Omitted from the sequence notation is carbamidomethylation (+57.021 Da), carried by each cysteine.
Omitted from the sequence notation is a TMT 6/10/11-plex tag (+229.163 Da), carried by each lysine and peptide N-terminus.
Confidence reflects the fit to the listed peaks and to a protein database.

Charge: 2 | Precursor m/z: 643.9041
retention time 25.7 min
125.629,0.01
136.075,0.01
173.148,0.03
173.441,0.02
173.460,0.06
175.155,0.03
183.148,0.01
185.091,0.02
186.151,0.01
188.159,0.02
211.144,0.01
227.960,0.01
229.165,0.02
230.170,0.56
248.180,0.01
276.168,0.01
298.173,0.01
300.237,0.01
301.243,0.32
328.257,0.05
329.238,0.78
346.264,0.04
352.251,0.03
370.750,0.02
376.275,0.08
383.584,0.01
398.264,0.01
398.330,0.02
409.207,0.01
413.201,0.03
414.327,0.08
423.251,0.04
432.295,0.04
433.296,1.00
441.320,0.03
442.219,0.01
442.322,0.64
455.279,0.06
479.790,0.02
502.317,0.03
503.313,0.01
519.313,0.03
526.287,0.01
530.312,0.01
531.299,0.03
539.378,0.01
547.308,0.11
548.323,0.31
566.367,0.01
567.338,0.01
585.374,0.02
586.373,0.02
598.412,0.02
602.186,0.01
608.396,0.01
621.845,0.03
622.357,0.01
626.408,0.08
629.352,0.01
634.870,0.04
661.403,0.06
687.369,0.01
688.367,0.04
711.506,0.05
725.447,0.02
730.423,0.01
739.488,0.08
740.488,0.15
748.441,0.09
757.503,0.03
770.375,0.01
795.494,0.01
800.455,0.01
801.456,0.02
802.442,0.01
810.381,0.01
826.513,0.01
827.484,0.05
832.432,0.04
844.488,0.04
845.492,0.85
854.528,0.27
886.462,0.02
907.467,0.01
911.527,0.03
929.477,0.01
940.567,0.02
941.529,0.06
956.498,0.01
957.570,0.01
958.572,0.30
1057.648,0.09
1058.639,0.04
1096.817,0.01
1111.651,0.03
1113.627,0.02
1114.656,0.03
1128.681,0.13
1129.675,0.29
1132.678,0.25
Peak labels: y1+ (376.28), y2+ (433.30), y3+ (548.32), y4+ (661.40), y5+ (748.44), y6+ (845.49), y6++ (423.25), y7+ (958.57), y7++ (479.79), b1+ (329.24), b2+ (442.32), b3+ (539.38), b4+ (626.41), b5+ (739.49), b6+ (854.53), b7+ (911.53), y3-H2O+ (530.31), y3-NH3+ (531.30), y5-H2O+ (730.42), y6-H2O+ (827.48), y7-H2O+ (940.57), b4-H2O+ (608.40), a1+ (301.24), a2+ (414.33), a4+ (598.41), int(LP-CO) (183.15), int(PS) (185.09), int(LP) (211.14), int(LPS) (298.17), int(PSLN[Deamidated]) (413.20), tag ion (230.17)
Top hit: VLPSLN[Deamidated]GK - 0.99
Calculated monoisotopic mass: 1285.8011 Da | Error: -5.8 ppm | Matched intensity: 70% | Bond coverage: 7 of 7 | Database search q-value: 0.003

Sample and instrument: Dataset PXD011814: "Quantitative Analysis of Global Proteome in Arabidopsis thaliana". The biological material was derived from Arabidopsis thaliana. Peptides were generated by digestion with trypsin. For these measurements the instrument was Q Exactive and fragmentation was done by HCD.